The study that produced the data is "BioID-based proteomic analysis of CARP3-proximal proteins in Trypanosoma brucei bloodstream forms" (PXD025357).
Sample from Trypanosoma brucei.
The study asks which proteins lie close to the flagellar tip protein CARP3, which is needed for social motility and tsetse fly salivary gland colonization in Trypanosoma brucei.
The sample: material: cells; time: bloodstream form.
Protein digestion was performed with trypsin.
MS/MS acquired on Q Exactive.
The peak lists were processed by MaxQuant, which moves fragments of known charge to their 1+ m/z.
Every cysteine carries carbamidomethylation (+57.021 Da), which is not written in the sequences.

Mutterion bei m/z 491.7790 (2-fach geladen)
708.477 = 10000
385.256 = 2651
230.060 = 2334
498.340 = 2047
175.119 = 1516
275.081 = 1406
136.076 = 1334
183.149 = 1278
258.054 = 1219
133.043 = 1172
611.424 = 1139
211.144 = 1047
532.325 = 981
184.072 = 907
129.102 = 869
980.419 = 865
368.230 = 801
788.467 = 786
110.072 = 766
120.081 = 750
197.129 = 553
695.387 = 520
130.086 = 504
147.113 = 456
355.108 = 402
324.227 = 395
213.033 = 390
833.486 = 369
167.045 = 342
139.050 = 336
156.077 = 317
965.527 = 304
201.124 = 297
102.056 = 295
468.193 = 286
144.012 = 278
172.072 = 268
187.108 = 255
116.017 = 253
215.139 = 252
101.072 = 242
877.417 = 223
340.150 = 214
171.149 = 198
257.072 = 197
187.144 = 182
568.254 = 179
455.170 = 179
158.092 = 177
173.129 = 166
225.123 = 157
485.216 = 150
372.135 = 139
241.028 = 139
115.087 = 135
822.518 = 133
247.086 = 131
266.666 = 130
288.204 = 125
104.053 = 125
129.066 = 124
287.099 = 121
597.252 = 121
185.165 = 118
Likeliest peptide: CNPIIPLR (confidence 0.99)
Modified residues: only the fixed ones; Chemical formula: C43H75N13O11S; Monoisotopic mass: 981.5430 Da; Mass error: +0.5 ppm; Explained intensity: 59%; Order not shown by the fragments: none
Peak assignments:
133.043: a1
158.092: y1-NH3
175.119: y1
183.149: internal PI-CO
211.144: internal PI
247.086: a2
257.072: b2-H2O
258.054: b2-NH3
275.081: b2
288.204: y2
324.227: internal PII
355.108: b3-NH3
368.230: y3-NH3
372.135: b3
385.256: y3
468.193: b4-NH3
485.216: b4
498.340: y4
611.424: y5
708.477: y6
822.518: y7